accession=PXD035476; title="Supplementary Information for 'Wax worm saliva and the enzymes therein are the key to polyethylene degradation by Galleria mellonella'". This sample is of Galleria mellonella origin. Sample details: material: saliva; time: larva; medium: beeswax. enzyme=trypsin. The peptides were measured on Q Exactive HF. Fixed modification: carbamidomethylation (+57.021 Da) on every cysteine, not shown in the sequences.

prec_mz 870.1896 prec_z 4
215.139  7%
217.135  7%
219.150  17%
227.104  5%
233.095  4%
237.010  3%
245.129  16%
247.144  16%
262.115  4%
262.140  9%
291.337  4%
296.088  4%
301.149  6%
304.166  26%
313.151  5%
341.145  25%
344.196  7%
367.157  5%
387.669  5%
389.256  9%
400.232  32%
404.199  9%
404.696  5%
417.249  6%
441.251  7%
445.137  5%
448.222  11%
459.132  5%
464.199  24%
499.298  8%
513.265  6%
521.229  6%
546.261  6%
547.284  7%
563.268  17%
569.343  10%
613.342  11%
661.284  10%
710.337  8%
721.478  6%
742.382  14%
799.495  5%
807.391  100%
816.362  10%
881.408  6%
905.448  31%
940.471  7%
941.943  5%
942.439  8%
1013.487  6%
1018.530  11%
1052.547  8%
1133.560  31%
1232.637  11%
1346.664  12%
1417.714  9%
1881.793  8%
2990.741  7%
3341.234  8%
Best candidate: FVGLPENPTSVTLIKPPFVMEDCVPFVSDDK, probability 0.90
Modifications: only the fixed ones
Cleavages seen: 8 of 30
Measured neutral mass: 3476.729 Da
Stretches of unproven order: F1-V2, P5-V24, S28-D29, D30-K31
Fragment matches: 219.150 (a2), 247.144 (b2), 262.140 (y2), 304.166 (b3), 313.151 (internal-NPT), 341.145 (internal-PEN), 344.196 (internal-PFV), 389.256 (a4), 404.199 (y7++), 417.249 (b4), 441.251 (internal-PPFV), 464.199 (y4), 563.268 (y5), 661.284 (internal-PFVSDD), 710.337 (y6), 807.391 (y7)